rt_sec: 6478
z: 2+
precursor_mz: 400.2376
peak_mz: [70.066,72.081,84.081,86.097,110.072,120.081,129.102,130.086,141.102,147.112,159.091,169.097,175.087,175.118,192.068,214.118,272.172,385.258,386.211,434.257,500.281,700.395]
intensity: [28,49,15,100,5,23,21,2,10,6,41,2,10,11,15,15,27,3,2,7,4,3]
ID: VSIDLPR [high]
Modified residues: none
Formula: C35H62N10O11
Calculated monoisotopic mass: 798.4600 Da
Bond coverage: 5 of 6
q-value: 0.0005
From protein: histidine kinase (PP_2348, Q88KE2)
Position in protein: 430-436
Observed mass: 798.461 Da
Stretches of unproven order: S2-I3
Peak labels: 70.066 = imm. P, 72.081 = imm. V, 86.097 = imm. L/I, 169.097 = b2-H2O, 175.118 = y1, 272.172 = y2, 385.258 = y3, 500.281 = y4, 700.395 = y6

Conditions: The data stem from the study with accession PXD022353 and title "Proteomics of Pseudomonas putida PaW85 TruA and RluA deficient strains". This sample is of Pseudomonas putida KT2440 origin. Experimental condition: strain: PaW85 (KT2440 isogenic); material: whole cells; genotype: truA deletion; medium: M9 glucose + casamino acids; time: mid-log phase. Proteins were proteolysed with trypsin. The spectra were recorded on LTQ Orbitrap XL.